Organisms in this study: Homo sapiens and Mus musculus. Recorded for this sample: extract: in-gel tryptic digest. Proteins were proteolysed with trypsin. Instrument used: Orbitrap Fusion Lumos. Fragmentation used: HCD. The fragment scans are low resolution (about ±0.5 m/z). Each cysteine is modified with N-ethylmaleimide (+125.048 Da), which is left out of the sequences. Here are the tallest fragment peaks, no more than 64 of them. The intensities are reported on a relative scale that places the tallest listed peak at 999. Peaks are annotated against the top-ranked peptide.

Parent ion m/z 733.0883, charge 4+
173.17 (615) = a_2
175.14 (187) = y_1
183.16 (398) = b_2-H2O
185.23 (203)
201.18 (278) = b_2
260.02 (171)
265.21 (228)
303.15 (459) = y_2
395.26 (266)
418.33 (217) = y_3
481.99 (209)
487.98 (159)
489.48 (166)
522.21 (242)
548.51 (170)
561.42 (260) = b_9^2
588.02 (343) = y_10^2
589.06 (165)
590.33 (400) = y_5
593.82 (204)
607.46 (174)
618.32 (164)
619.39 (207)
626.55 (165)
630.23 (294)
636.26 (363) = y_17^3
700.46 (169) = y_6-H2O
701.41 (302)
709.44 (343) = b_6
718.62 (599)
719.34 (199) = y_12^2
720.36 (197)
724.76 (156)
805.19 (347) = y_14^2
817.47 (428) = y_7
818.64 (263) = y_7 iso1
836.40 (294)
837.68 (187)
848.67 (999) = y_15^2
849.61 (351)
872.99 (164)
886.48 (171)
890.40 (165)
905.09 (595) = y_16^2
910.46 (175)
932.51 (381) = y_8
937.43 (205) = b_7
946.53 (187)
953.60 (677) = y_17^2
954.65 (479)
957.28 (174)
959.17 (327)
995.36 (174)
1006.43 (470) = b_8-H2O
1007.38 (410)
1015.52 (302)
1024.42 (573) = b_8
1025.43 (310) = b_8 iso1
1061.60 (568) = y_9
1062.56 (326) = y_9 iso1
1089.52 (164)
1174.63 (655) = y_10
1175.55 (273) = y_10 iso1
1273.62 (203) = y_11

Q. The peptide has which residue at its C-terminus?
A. That is arginine (R).

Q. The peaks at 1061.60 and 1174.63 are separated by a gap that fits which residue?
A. The residue mass of leucine or isoleucine (L/I) is 113.08, which matches the gap of 113.03.

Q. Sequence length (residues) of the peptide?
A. Residues: 25.

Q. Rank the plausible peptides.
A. TVQHQDCSPLSGDYVIEDVQGDDKR, 99%